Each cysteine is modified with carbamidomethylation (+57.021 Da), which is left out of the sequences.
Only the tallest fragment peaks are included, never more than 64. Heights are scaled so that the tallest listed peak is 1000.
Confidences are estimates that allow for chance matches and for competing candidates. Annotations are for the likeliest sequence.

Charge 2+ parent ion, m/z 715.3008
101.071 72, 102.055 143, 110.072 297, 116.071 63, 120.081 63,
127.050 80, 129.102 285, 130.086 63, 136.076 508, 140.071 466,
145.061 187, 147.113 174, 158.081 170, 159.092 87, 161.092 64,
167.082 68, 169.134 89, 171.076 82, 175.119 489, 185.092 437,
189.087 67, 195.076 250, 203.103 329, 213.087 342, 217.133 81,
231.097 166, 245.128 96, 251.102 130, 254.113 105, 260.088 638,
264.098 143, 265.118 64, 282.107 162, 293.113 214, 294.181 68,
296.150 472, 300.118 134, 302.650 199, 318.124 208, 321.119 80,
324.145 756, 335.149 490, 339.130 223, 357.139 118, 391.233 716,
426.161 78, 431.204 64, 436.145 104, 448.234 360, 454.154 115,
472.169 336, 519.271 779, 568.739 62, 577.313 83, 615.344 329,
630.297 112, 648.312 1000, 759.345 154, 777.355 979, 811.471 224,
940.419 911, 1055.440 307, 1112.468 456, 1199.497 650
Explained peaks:
| m/z | ion |
|---|---|
| 175.12 | y1 |
| 335.15 | y2 |
| 448.23 | y3 |
| 519.27 | y4 |
| 648.31 | y5 |
| 777.36 | y6 |
| 940.42 | y7 |
| 1055.44 | y8 |
| 1112.47 | y9 |
| 1199.50 | y10 |
| 231.10 | b2 |
| 431.20 | y3-NH3 |
| 630.30 | y5-H2O |
| 759.35 | y6-H2O |
| 213.09 | b2-H2O |
| 300.12 | b3-H2O |
| 357.14 | b4-H2O |
| 472.17 | b5-H2O |
| 102.06 | a1 |
| 203.10 | a2 |
| 127.05 | SG-H2O internal |
| 145.06 | SG internal |
| 161.09 | TS-CO internal |
| 171.08 | TS-H2O internal |
| 189.09 | TS internal |
| 260.09 | SGD internal |
| 265.12 | YE-CO internal |
| 293.11 | YE internal |
| 136.08 | imm Y |
Match: ETSGDYEEALCR
Probability correct: 0.99
Competing matches: none
PTMs: only the fixed ones | Monoisotopic mass: 1428.5827 Da | Share of listed intensity explained: 59% | Bonds covered: 10 of 11 | Protein: Annexin (EmuJ_000243600, A0A087W1V1) | Location: 221-232 | Species: Echinococcus multilocularis | Order not shown by the fragments: E1-T2

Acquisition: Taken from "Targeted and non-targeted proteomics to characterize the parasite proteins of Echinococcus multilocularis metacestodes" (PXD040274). Species of origin: Echinococcus multilocularis. Recorded for this sample: material: metacestode vesicle tissue; method: nanoLC C18, Q Exactive, data-dependent label-free. The digestion used trypsin. Fragmentation: HCD.